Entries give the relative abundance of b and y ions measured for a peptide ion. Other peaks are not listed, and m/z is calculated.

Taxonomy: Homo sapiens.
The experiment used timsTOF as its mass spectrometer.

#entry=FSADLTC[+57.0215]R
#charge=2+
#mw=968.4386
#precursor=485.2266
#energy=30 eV
m/z,norm. int.,Annotation
235.11,22,b2
421.17,20,b4
436.20,25,y3
549.28,54,y4
664.31,44,y5
735.35,100,y6
822.38,61,y7
//

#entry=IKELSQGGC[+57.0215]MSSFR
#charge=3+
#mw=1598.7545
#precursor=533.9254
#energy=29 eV
m/z,norm. int.,Annotation
409.22,60,y3
487.24,17,b9²⁺
496.25,100,y4
627.29,31,y5
787.32,80,y6
844.34,53,y7
901.37,28,y8
973.48,47,b9
1029.42,39,y9
//

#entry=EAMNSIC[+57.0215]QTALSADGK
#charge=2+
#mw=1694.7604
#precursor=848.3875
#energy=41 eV
m/z,norm. int.,Annotation
319.16,37,y3
390.20,98,y4
446.17,43,b4
477.23,77,y5
533.20,93,b5
661.35,100,y7
762.40,31,y8
806.32,31,b7
890.46,62,y9
1050.49,9,y10
1163.57,58,y11
//

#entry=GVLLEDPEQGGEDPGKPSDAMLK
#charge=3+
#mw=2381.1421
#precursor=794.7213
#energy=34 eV
m/z,norm. int.,Annotation
270.18,41,b3
383.27,100,b4
512.31,57,b5
522.28,65,y10²⁺
627.33,80,b6
853.43,76,b8
878.41,69,y17²⁺
935.93,94,y18²⁺
1000.45,12,y19²⁺
1056.99,22,y20²⁺
1113.53,85,y21²⁺
//

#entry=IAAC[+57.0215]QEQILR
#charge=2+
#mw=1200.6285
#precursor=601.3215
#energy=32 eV
m/z,norm. int.,Annotation
288.20,42,y2
401.29,29,y3
416.20,7,b4
529.35,100,y4
658.39,92,y5
673.30,52,b6
786.45,96,y6
801.36,34,b7
914.44,48,b8
946.48,56,y7
1017.51,67,y8
1088.55,66,y9
//

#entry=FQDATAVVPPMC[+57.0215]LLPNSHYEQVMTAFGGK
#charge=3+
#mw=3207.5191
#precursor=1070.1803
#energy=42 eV
m/z,norm. int.,Annotation
276.13,30,b2
391.16,70,b3
408.22,43,y4
462.20,98,b4
563.25,16,b5
580.31,47,y6
634.28,58,b6
711.35,27,y7
733.35,100,b7
784.86,61,y14²⁺
832.42,69,b8
833.39,36,y15²⁺
929.47,35,b9
989.98,46,b18²⁺
1026.49,34,y18²⁺
1067.52,64,y10
1071.51,62,b19²⁺
1140.53,44,y20²⁺
1189.06,64,y21²⁺
1238.59,49,y22²⁺
1288.13,7,y23²⁺
1323.65,78,y24²⁺
1374.17,37,y25²⁺
1467.20,46,y27²⁺
//